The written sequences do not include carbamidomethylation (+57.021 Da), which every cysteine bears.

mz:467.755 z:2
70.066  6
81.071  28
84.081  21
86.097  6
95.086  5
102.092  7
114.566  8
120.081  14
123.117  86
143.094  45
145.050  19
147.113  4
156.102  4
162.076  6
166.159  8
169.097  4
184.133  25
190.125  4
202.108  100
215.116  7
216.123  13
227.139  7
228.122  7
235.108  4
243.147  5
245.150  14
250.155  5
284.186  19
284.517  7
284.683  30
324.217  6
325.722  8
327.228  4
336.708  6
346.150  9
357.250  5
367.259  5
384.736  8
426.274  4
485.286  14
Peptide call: FDPAFPLK - high, 90%
PTMs: none | Chemical formula: C47H67N9O11 | Monoisotopic mass: 933.4960 Da | Share of listed intensity explained: 11% | Protein match: 2-hydroxy-3-oxopropionate reductase (Esi_0002_0012, D7FPW3) | Position in protein: 235-242 | Organism: Ectocarpus siliculosus | Stretches of unproven order: F1-D2, P3-F5, P6-L7
Annotation:
ion	m/z
immonium K-NH3	84.081
immonium F	120.081
immonium P	70.066
immonium L/I	86.097
y6(2+)	336.708
y3	357.250
a2	235.108
y1	147.113

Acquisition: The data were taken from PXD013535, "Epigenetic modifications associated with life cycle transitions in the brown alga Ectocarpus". Sampled organism(s): Ectocarpus siliculosus. Digest: trypsin. Recorded with HCD fragmentation (instrument: Q Exactive HF-X).